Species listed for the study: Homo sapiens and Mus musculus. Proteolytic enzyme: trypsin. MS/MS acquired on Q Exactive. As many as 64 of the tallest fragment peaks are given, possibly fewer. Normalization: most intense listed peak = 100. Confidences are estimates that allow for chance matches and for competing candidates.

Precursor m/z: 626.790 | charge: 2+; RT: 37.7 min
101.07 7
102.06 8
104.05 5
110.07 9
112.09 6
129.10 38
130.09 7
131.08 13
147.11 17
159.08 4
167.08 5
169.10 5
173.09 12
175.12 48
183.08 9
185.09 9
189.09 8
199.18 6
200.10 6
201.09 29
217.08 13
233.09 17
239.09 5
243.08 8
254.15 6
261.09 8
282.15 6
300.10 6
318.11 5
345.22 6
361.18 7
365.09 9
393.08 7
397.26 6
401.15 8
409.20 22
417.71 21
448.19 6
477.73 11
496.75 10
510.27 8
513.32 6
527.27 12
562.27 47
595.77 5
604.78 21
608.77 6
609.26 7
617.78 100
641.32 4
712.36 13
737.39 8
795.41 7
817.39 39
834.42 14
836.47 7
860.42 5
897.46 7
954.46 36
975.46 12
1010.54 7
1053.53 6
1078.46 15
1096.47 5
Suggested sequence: EMGTPGYRGER (near certain, 99%)
Modified residues: none; Theoretical neutral mass: 1251.5666 Da; Explained intensity: 50%; Bonds covered: 6 of 10; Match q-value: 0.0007; Residues whose order the peaks leave open: P5-R8, G9-E10
Matched peaks:
a1 102.06
imm(M) 104.05
imm(R-NH3) 112.09
int GT-CO 131.08
int GT 159.08
y1 175.12
a2 233.09
b2-H2O 243.08
b2 261.09
b3-H2O 300.10
b3 318.11
y3 361.18
b4-H2O 401.15
y7-NH3++ 409.20
y7++ 417.71
y9++ 496.75
y10++ 562.27
precursor-H2O++ 617.78
y7-NH3 817.39
y7 834.42
y9-NH3 975.46
b10 1078.46